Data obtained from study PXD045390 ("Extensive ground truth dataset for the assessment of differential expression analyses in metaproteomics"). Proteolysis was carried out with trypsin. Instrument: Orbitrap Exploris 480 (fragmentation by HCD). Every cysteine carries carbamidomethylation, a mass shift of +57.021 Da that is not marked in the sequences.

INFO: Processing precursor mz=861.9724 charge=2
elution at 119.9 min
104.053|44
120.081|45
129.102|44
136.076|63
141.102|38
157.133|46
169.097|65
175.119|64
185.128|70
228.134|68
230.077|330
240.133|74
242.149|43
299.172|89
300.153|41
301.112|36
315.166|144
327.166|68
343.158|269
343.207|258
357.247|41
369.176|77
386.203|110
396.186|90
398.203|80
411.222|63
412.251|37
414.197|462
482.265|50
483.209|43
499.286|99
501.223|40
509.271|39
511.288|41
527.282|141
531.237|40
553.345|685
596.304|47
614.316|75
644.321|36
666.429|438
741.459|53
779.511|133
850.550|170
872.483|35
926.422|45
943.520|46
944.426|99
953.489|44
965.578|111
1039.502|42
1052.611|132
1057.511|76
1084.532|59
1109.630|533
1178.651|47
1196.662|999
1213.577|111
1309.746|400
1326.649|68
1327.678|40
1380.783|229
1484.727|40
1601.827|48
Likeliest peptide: DGGLALSGSDAILPLPAR
How sure: almost certain
Next best: none
Chemical formula: C75H127N21O25 | Error: -0.6 ppm | Backbone bonds with an ion: 13 of 17 | Neutral mass: 1721.930 Da | Order taken from the database: D1-G3, P14-L15, P16-A17
Marked peaks:
141.102 internal-PA-CO
157.133 internal-LA-CO
169.097 internal-PA
175.119 y1
185.128 internal-LA
228.134 internal-GGL
230.077 b3
242.149 internal-GLA
299.172 internal-GGLA
300.153 internal-DAI
315.166 a4
343.158 b4
343.207 y3
386.203 a5
396.186 b5-H2O
414.197 b5
499.286 a6
509.271 b6-H2O
527.282 b6
553.345 y5
596.304 b7-H2O
614.316 b7
666.429 y6
779.511 y7
850.550 y8
926.422 b11-H2O
944.426 b11
965.578 y9
1039.502 b12-H2O
1052.611 y10
1057.511 b12
1109.630 y11
1178.651 y12-H2O
1196.662 y12
1309.746 y13
1380.783 y14